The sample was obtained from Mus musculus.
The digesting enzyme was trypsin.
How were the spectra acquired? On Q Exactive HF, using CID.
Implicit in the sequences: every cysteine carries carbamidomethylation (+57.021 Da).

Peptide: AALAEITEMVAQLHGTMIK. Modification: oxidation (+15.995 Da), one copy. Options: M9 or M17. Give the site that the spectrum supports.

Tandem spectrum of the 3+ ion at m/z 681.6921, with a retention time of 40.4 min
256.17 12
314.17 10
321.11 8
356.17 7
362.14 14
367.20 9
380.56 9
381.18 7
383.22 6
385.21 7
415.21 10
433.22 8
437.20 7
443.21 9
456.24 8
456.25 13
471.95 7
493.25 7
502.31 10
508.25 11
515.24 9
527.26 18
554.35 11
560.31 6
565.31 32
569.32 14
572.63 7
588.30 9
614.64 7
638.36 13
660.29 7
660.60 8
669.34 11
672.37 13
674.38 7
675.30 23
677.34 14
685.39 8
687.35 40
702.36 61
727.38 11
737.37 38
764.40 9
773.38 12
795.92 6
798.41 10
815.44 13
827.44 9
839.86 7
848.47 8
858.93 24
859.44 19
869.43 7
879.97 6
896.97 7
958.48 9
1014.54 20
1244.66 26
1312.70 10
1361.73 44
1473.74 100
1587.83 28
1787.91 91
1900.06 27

What is seen for y5+ at 565.31, y6+ at 702.36 and y9+ at 1014.54 fits M17 and does not fit M9. site: M17 | peptide: AALAEITEMVAQLHGTM[+15.9949]IK.

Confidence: very strong, 99%
Labelled peaks: [(565.31, "y5+"), (702.36, "y6+ +H"), (815.44, "y7+ +L"), (1014.54, "y9+ +AQ"), (1244.66, "y11+ +MV"), (687.35, "y12++ +E"), (1587.83, "y14+ +IT"), (858.93, "y15++ +E"), (1787.91, "y16+ +A"), (256.17, "b3+ +AAL"), (456.25, "b5+ +AE"), (569.32, "b6+ +I"), (638.36, "y6-CH4SO+"), (798.41, "y7-NH3+"), (314.17, "internal-LAE"), (362.14, "internal-TEM"), (385.21, "internal-ALAE")]